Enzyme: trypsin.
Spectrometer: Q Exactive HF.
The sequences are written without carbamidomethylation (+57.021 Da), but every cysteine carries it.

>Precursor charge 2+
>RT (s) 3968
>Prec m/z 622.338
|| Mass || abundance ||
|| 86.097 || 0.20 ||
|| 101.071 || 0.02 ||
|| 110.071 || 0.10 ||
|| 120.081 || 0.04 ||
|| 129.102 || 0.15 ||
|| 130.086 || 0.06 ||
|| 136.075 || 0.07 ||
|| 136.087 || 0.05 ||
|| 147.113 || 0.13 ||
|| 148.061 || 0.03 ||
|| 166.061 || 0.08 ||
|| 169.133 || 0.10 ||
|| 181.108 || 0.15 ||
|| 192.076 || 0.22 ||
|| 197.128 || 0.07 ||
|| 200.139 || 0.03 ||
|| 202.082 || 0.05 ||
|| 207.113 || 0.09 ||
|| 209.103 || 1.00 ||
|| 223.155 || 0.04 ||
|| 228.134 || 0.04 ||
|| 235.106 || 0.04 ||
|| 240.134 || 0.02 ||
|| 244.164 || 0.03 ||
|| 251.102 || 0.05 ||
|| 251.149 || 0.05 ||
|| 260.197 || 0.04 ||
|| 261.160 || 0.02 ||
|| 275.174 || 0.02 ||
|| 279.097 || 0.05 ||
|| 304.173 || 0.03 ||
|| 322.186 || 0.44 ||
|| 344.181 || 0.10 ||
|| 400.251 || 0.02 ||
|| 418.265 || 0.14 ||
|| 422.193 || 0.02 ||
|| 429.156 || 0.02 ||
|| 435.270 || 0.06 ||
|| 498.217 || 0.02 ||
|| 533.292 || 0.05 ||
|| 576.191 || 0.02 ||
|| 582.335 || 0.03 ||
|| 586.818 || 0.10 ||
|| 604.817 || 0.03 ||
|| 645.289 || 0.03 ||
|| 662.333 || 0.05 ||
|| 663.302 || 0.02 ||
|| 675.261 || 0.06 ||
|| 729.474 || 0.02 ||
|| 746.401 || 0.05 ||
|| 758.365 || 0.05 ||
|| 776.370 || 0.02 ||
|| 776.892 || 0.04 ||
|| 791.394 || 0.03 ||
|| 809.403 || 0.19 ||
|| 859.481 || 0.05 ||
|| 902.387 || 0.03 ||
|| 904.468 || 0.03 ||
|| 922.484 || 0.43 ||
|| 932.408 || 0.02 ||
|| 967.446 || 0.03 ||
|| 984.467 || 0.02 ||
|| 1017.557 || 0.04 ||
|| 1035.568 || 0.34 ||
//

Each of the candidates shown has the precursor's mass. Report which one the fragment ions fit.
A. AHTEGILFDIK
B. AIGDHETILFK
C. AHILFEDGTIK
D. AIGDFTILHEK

C = AHILFEDGTIK.

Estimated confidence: confident, 99%
Peak identities: 147.113 -> y1, 260.197 -> y2, 418.265 -> y4, 533.292 -> y5, 662.333 -> y6, 809.403 -> y7, 922.484 -> y8, 1035.568 -> y9, 586.818 -> y10++, 209.103 -> b2, 322.186 -> b3, 435.270 -> b4, 582.335 -> b5, 984.467 -> b9, 129.102 -> y1-H2O, 130.086 -> y1-NH3, 400.251 -> y4-H2O, 791.394 -> y7-H2O, 904.468 -> y8-H2O, 1017.557 -> y9-H2O, 304.173 -> b3-H2O, 181.108 -> a2, 223.155 -> internal HI-CO, 251.149 -> internal HI, 261.160 -> internal LF, 86.097 -> Imm-L/I, 110.071 -> Imm-H, 120.081 -> Imm-F